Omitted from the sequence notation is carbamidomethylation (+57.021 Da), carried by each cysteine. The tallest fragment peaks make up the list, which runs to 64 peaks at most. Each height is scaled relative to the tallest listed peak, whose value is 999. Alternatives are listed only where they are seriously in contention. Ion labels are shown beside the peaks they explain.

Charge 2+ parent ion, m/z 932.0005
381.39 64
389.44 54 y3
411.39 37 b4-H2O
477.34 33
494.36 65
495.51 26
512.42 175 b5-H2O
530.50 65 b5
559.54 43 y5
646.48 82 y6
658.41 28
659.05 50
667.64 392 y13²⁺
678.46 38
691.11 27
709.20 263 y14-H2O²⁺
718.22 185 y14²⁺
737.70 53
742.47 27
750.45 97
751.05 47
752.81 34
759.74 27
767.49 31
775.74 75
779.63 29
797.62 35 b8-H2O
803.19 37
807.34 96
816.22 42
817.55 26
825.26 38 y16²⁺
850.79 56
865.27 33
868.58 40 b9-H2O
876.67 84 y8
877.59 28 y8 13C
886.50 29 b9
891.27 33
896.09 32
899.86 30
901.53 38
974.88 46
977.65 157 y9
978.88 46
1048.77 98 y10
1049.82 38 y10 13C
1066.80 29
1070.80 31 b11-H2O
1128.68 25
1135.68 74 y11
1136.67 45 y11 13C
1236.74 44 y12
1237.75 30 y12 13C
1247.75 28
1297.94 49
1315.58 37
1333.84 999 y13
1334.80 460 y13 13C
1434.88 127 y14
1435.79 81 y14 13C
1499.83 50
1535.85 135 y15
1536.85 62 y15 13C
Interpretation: TLLTTPTSATTESGIEIK
Confidence in the match: very high, 99%
Mods: none | Share of listed intensity explained: 73% | Organism: Drosophila melanogaster | Measured neutral mass: 1861.986 Da | Order not fixed by the main ion series: T1-L2, T11-E12, G14-I15, E16-K18

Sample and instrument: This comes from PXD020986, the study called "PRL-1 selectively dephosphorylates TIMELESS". Biological source: Drosophila melanogaster. The digest was prepared with trypsin. Fragmentation by CID; spectra measured on LTQ Orbitrap Elite. Fragment tolerance: 0.5 m/z.